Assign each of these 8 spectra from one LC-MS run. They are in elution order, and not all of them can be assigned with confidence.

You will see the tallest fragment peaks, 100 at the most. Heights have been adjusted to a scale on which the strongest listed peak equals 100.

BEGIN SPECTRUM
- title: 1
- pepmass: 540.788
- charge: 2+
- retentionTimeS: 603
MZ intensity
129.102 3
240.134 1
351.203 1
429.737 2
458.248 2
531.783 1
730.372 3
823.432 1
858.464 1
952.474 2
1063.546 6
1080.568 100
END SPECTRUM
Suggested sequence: KEQESKKGF 0.90
Calculated monoisotopic mass: 1079.5611 Da
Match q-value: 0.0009
Marked peaks: b2-H2O (240.134), y3 (351.203), b7++ (429.737), b8++ (458.248), p-H2O++ (531.783), b6 (730.372), y7 (823.432), b7 (858.464), y8 (952.474), p (1080.568)

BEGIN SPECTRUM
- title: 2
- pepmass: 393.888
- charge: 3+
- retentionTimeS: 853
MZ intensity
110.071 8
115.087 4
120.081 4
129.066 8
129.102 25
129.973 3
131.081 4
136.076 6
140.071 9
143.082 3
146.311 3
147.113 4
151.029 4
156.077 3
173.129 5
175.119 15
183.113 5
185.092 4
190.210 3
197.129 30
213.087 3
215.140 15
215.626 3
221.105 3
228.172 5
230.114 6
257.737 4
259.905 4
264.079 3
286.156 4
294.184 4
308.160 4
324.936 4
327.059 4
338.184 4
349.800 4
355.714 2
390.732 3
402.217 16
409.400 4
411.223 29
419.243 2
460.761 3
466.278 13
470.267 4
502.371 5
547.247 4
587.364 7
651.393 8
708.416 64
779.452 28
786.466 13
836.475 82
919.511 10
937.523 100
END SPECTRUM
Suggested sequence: EITGAGGKKYR 0.99
Calculated monoisotopic mass: 1178.6408 Da
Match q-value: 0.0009
Marked peaks: int(GA) (129.066), immonium Y (136.076), y1 (175.119), a2 (215.140), int(TGA) (230.114), y2 (338.184), y3 (466.278), y5 (651.393), y6 (708.416), y7 (779.452), y8 (836.475), y9-H2O (919.511), y9 (937.523)

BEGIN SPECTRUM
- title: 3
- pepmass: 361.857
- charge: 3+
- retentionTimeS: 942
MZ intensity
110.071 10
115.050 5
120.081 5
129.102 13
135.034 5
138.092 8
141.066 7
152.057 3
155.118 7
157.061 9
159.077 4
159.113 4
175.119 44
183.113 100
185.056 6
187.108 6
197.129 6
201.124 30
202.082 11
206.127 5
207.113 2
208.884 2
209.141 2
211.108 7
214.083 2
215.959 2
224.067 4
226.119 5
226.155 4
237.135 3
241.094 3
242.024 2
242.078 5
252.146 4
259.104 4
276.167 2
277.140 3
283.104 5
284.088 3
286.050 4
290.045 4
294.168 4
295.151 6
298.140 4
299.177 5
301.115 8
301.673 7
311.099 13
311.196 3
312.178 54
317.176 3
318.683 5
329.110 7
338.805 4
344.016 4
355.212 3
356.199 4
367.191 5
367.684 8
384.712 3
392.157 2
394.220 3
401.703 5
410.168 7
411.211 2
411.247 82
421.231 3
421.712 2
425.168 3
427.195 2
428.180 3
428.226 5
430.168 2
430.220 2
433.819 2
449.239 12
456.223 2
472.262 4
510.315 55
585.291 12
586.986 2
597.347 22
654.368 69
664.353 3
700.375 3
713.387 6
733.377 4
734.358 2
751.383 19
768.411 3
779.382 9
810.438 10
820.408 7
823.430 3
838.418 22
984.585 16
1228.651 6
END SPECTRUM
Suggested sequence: EVSNGSVVHR 0.99
Calculated monoisotopic mass: 1082.5469 Da
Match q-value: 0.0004
Marked peaks: immonium H (110.071), int(VS-CO) (159.113), y1 (175.119), int(VS) (187.108), a2 (201.124), int(SN) (202.082), y3++ (206.127), int(VH-CO) (209.141), b2-H2O (211.108), int(VH) (237.135), int(SNG-H2O) (241.094), int(SNG) (259.104), y2-H2O (294.168), y2-NH3 (295.151), b3-H2O (298.140), y5++ (299.177), y2 (312.178), y6-H2O++ (318.683), y7++ (384.712), y3-NH3 (394.220), y3 (411.247), y8++ (428.226), y4 (510.315), y5 (597.347), y6 (654.368), y7-NH3 (751.383), y7 (768.411), y8-NH3 (838.418)

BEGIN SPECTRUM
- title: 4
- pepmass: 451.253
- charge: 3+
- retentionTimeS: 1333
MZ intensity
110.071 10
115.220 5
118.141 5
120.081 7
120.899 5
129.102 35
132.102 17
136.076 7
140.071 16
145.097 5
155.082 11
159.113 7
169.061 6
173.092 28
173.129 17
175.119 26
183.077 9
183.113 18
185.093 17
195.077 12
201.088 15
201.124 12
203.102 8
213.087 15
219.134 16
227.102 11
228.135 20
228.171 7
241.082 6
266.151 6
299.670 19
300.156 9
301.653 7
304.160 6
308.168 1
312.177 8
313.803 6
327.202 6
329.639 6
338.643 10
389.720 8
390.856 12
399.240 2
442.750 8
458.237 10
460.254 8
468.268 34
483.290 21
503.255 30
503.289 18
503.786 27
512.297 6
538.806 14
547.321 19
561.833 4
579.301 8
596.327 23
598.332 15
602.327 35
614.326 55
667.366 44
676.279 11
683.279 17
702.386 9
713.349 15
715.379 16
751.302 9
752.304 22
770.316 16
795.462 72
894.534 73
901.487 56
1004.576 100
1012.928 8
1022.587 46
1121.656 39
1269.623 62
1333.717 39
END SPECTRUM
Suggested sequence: ETVQVKAQGVHR 0.99
Calculated monoisotopic mass: 1350.7368 Da
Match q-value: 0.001
Marked peaks: immonium H (110.071), y1 (175.119), a2 (203.102), b2-H2O (213.087), y2 (312.177), int(VQV) (327.202), y7-NH3++ (389.720), b8++ (442.750), y4 (468.268), y9-NH3++ (503.289), y5-NH3 (579.301), y5 (596.327), y6 (667.366), y7 (795.462), y8 (894.534), y9 (1022.587), y10 (1121.656)

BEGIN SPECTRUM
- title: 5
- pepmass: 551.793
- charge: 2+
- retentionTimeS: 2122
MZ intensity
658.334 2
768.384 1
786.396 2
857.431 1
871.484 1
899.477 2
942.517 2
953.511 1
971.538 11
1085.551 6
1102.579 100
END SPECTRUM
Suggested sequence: REAQVNVRM 0.60
Marked peaks: b8 (953.511), p (1102.579)

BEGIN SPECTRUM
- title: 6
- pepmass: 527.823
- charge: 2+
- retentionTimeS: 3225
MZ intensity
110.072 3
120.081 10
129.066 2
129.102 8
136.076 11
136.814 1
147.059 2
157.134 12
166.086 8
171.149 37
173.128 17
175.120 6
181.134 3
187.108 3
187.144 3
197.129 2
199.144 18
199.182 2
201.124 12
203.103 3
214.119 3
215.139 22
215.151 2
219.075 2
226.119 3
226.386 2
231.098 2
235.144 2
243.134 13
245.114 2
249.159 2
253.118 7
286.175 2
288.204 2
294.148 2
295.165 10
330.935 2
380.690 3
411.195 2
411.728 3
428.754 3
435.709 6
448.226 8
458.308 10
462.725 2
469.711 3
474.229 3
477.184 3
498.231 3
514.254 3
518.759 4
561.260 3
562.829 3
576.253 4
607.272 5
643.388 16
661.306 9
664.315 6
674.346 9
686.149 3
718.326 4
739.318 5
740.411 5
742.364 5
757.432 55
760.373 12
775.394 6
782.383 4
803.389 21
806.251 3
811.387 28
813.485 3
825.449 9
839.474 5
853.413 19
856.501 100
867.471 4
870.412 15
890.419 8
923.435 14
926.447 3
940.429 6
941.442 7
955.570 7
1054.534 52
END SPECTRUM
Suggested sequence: VVVNNAGILR 0.99
Calculated monoisotopic mass: 1053.6295 Da
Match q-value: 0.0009
Marked peaks: a2 (171.149), y1 (175.120), b2-H2O (181.134), b2 (199.144), y2 (288.204), y8++ (428.754), y4 (458.308), y6 (643.388), y7-NH3 (740.411), y7 (757.432), y8-NH3 (839.474), y8 (856.501), y9 (955.570)
Probably co-isolated: ALSDHHVYL (2+), giving y2 (295.165), b6 (661.306), b7 (760.373), y7 (870.412), b8 (923.435)

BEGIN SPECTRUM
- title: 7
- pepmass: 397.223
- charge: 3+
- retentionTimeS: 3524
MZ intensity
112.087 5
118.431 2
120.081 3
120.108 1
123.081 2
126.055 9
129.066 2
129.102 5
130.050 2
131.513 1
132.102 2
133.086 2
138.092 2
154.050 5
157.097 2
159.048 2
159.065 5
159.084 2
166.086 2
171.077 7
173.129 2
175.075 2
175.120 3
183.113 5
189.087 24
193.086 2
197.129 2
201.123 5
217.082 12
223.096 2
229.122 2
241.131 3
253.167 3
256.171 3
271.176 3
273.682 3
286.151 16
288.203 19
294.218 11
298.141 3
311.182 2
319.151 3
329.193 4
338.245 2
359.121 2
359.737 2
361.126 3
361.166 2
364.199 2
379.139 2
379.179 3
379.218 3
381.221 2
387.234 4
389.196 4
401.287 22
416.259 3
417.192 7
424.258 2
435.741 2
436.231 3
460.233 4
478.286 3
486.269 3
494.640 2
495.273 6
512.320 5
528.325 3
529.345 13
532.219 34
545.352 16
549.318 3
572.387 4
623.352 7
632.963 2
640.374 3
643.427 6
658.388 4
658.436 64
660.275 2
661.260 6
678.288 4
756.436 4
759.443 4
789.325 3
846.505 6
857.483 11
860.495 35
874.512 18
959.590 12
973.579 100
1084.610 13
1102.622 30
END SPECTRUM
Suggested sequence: SEVTDLRRTL 0.99
Calculated monoisotopic mass: 1188.6463 Da
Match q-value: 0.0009
Marked peaks: immonium R-NH3 (112.087), y1 (132.102), int(VT-CO) (173.129), int(VT-H2O) (183.113), a2 (189.087), int(VT) (201.123), b2 (217.082), b3-H2O (298.141), y6++ (387.234), y8-H2O++ (478.286), int(TDLR) (486.269), y4-NH3 (528.325), y4 (545.352), y5 (658.436), y6-NH3 (756.436), y7-NH3 (857.483), y7 (874.512), y8 (973.579), y9-H2O (1084.610), y9 (1102.622)

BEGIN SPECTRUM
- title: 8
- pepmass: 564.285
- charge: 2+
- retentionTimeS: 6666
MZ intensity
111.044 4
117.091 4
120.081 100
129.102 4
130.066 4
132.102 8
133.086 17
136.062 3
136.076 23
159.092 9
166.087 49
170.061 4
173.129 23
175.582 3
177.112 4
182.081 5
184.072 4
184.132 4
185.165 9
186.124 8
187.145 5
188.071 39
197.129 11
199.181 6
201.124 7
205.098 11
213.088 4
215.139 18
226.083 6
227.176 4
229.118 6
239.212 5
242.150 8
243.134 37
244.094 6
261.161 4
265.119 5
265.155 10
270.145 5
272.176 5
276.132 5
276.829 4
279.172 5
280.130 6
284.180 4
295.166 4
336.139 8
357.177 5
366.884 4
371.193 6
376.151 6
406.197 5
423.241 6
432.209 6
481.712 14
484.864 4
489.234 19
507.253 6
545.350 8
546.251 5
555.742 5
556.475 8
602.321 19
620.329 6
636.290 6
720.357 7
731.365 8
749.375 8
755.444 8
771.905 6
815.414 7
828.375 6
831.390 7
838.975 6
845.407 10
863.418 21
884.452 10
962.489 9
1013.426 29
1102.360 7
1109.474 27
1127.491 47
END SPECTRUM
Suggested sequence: IEYTIENVF 0.99
Calculated monoisotopic mass: 1126.5546 Da
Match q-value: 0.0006
Marked peaks: immonium F (120.081), immonium Y (136.076), y1 (166.087), a2 (215.139), b2 (243.134), y2 (265.155), int(IEN) (357.177), b3 (406.197), b4-H2O (489.234), b4 (507.253), b5-H2O (602.321), b5 (620.329), b6-H2O (731.365), b6 (749.375), b7-H2O (845.407), b7 (863.418), b8 (962.489)

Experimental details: In terms of species, the sample is from Homo sapiens. Sample details: material: primary tumor tissue (colon); clinical group: colorectal adenocarcinoma; extract: HLA class I peptides (W6/32 immunoprecipitation). The workflow contained no protease digestion step. Instrument of acquisition: Orbitrap Ascend.